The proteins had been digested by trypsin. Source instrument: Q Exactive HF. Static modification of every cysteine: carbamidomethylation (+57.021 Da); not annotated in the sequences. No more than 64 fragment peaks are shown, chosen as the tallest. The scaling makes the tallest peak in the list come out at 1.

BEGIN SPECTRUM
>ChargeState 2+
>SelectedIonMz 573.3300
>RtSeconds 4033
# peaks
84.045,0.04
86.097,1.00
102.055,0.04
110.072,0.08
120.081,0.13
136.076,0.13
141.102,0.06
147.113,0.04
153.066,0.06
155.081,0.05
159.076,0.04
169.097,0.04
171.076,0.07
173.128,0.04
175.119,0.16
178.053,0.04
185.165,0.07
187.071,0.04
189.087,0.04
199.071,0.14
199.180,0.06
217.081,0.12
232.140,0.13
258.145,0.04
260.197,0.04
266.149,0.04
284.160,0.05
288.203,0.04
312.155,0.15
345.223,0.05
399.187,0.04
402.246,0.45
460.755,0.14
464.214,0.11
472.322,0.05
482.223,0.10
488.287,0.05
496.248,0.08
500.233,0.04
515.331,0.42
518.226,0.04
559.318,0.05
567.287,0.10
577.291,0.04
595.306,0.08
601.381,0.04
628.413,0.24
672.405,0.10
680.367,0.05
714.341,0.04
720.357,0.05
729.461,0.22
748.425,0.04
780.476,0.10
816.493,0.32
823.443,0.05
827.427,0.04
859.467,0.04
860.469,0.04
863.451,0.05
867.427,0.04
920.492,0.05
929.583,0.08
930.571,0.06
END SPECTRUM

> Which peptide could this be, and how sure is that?
ESLSTLLGLGR
Probability correct: 99%
Runners-up: n/a

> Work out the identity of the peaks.
imm. E-H2O = 84.045, imm. L/I = 86.097, a1 = 102.055, y1 = 175.119, a2 = 189.087, b2-H2O = 199.071, b2 = 217.081, y2 = 232.140, b3-H2O = 312.155, y3 = 345.223, b4-H2O = 399.187, y4 = 402.246, b5-H2O = 500.233, y5 = 515.331, y6 = 628.413, y7 = 729.461, y8 = 816.493, y9 = 929.583